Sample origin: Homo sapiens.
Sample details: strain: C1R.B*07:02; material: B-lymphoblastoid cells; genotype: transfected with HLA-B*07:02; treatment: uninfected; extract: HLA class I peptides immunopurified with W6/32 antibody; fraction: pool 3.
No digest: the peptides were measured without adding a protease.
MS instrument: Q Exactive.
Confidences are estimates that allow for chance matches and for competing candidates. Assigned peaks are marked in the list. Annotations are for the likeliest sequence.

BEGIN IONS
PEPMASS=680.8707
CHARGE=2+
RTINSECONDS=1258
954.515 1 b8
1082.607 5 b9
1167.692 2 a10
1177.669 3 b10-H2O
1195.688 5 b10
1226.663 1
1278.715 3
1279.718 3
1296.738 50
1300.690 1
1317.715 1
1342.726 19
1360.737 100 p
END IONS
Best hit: RPRLTSNEKLM(ox) [fairly high, 90%]
PTMs: oxidation on M11
Calculated mass: 1359.7293 Da
Precursor mass error: -1.8 ppm
Matched intensity: 60%
From protein: Trafficking protein particle complex subunit 4 (TRAPPC4, Q9Y296)
Residues: 100-110
Protein's organism: Homo sapiens